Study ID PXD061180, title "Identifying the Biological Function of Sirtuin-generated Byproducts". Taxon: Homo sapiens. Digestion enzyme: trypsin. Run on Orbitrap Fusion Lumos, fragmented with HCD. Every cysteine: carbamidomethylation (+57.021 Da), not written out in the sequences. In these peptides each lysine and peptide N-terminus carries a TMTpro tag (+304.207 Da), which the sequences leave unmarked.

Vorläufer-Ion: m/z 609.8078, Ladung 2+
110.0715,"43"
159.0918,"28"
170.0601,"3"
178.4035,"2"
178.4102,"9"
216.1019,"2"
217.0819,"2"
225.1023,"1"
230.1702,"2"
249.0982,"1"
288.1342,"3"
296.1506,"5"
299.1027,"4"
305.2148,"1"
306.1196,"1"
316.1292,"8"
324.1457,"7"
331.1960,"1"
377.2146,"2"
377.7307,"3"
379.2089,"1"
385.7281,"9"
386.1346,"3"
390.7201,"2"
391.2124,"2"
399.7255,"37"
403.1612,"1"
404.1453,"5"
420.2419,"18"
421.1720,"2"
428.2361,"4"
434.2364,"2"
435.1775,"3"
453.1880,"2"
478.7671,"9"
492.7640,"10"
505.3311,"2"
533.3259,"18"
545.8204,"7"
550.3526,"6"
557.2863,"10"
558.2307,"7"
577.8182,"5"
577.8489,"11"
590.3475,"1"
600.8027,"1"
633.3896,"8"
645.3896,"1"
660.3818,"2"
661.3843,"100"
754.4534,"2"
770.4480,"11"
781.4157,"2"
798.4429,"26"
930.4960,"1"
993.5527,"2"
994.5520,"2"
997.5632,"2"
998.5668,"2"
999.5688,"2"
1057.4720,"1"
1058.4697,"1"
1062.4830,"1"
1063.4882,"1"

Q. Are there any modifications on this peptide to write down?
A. None to report.

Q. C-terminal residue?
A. S, that is, serine.

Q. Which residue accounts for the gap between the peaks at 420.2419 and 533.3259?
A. The difference is 113.0840, which corresponds to leucine or isoleucine (L/I), residue mass 113.0841.

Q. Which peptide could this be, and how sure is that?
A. DIQHWES 0.99

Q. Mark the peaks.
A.
- b(3), 661.3843
- immonium H, 110.0715
- b(4)^2, 399.7255
- immonium W, 159.0918
- b(4), 798.4429
- b(1), 420.2419
- b(2), 533.3259
- a(4), 770.4480
- b(6)^2, 557.2863
- b(5)^2, 492.7640
- a(3), 633.3896
- internal WE, 316.1292
- internal HW, 324.1457
- y(4), 558.2307
- internal HW-CO, 296.1506
- internal WE-CO, 288.1342
- internal HWE-H2O, 435.1775
- internal HWE, 453.1880
- a(2), 505.3311
- b(4)-NH3^2, 391.2124
- y(2)-H2O, 217.0819
- b(4)-NH3, 781.4157
- b(4)-H2O^2, 390.7201
- y(3), 421.1720
- prec-H2O^2, 600.8027
- internal IQH, 379.2089
- y(3)-H2O, 403.1612
- tag ion, 305.2148